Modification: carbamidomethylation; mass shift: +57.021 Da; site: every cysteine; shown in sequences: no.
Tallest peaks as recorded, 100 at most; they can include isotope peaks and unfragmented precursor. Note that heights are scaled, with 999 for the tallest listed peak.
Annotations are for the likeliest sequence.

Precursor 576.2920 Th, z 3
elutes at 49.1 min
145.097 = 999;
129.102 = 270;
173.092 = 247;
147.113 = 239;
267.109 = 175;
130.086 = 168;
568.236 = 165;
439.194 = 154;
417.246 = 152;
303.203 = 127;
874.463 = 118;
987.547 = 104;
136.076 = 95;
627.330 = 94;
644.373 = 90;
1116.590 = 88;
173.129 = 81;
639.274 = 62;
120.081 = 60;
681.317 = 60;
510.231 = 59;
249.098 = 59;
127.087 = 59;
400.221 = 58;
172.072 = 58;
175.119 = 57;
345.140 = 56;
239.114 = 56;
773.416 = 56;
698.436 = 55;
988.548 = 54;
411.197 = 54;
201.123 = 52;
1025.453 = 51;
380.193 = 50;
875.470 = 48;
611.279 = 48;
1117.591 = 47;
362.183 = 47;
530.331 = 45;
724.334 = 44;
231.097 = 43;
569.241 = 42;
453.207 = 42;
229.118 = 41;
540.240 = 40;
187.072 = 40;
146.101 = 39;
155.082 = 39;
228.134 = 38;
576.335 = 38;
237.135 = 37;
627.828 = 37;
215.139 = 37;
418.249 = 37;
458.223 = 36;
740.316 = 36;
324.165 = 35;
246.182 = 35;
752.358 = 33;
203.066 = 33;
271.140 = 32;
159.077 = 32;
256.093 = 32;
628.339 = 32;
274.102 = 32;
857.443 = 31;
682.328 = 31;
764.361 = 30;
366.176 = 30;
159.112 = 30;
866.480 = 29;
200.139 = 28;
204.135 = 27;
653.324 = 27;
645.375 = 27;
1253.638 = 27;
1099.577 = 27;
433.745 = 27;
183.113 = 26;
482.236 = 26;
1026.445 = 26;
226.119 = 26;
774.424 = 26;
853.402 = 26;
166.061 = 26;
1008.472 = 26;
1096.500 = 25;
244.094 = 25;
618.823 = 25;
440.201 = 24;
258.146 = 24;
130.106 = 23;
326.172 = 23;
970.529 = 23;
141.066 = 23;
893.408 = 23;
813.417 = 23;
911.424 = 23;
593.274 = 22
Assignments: 147.11 y1+ +K, 246.18 y2+ +V, 303.20 y3+ +G, 417.25 y4+ +N, 530.33 y5+ +I, 644.37 y6+ +N, 773.42 y7+ +E, 874.46 y8+ +T, 987.55 y9+ +I, 1116.59 y10+ +E, 627.33 y11++ +H, 813.42 y15++, 173.09 b2+ +TA, 611.28 b6+, 740.32 b7+ +E, 853.40 b8+ +I, 129.10 y1-H2O+, 130.09 y1-NH3+, 400.22 y4-NH3+, 857.44 y8-NH3+, 970.53 y9-NH3+, 155.08 b2-H2O+, 593.27 b6-H2O+, 145.10 a2+, 159.08 internal-AD-CO, 172.07 internal-NG, 187.07 internal-AD, 200.14 internal-NI-CO, 203.07 internal-DS, 215.14 internal-IT, 228.13 internal-NI, 231.10 internal-TE, 237.14 internal-VH, 239.11 internal-HE-CO, 244.09 internal-EN, 249.10 internal-HE-H2O, 256.09 internal-ADS-H2O, 267.11 internal-HE, 271.14 internal-NGV, 274.10 internal-ADS, 324.17 internal-SVH, 345.14 internal-TEN, 362.18 internal-HEI-H2O, 366.18 internal-VHE, 380.19 internal-HEI, 439.19 internal-DSVH, 453.21 internal-SVHE, 458.22 internal-ITEN, 130.11 y1-H2O+ M+1, 146.10 a2+ M+1, 418.25 y4+ M+1, 440.20 internal-DSVH M+1, 627.83 y11++ M+1, 645.38 y6+ M+1, 774.42 y7+ M+1, 875.47 y8+ M+1, 988.55 y9+ M+1, 1117.59 y10+ M+1
Top candidate: TADSVHEITENINGVK
Estimated probability: 99%
PTMs: none; Explained intensity: 73%; Bonds covered: 13 of 15; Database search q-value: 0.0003; Source protein: Methyl-accepting chemotaxis protein, putative (TDE_1284, Q73N71); Residues: 397-412; Species: Treponema denticola; Measured neutral mass: 1725.854 Da; Residues the ladder does not order: D3-V5

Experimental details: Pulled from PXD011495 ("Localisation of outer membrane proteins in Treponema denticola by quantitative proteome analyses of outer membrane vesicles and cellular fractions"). The biological material was derived from Treponema denticola ATCC 35405. The sample: strain: ATCC 35405. Digestion: trypsin. Instrument and fragmentation method: Q Exactive, HCD.